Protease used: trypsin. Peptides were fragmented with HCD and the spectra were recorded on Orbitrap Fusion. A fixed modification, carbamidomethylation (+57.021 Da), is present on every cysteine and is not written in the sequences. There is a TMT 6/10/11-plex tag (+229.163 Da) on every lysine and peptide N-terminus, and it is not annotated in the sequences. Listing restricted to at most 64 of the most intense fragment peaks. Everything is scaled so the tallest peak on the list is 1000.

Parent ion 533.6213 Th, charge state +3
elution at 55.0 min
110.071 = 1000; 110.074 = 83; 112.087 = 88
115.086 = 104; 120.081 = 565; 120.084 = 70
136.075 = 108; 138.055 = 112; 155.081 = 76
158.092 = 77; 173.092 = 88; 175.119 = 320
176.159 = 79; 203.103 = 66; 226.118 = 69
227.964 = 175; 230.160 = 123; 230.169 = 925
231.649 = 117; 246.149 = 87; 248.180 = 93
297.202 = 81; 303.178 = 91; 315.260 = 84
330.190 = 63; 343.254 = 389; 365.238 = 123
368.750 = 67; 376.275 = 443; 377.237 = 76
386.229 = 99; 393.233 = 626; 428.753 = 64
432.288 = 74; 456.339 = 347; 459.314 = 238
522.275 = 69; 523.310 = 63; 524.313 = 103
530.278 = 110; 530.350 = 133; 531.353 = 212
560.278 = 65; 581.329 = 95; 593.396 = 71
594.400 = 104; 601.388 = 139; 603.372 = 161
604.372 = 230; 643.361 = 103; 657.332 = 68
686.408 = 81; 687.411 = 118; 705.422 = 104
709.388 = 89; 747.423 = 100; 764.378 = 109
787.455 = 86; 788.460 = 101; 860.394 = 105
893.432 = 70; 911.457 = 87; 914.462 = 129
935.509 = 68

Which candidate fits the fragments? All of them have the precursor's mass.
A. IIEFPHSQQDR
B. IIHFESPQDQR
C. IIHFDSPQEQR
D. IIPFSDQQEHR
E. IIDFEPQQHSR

The answer is IIHFDSPQEQR, option C.

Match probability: 0.99
Assigned peaks: 110.071 imm. H, 230.169 tag ion, 120.081 imm. F, 343.254 b1, 456.339 b2, 175.119 y1, 303.178 y2, 112.087 imm. R-NH3, 315.260 a1, 297.202 b3++, 158.092 y1-NH3, 593.396 b3, 657.332 y5, 560.278 y4